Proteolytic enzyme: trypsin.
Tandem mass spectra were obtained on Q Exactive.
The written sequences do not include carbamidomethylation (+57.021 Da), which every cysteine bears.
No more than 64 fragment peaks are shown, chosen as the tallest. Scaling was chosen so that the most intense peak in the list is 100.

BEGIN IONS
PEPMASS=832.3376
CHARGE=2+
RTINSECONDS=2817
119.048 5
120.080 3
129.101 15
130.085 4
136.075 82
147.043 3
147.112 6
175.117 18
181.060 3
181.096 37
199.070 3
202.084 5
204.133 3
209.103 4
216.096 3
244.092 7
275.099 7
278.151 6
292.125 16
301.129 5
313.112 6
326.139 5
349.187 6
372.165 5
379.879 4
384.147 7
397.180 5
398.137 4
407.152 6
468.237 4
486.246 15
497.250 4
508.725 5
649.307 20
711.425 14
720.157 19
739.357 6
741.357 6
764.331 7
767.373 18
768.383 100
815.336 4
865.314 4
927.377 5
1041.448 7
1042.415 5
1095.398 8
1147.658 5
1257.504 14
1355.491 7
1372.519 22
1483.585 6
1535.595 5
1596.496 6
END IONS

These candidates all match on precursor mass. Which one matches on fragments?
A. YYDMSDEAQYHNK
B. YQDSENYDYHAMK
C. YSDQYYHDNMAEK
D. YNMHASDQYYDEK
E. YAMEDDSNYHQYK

Option B.

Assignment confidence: firm
Fragment matches:
y1-H2O: 129.10
y1-NH3: 130.09
imm(Y): 136.08
y1: 147.11
b2-NH3: 275.10
y2: 278.15
b2: 292.13
y3: 349.19
internal YHA: 372.17
b3: 407.15
y4-H2O: 468.24
y4: 486.25
y5: 649.31
y6: 764.33
y8: 1041.45
y10: 1257.50
y11: 1372.52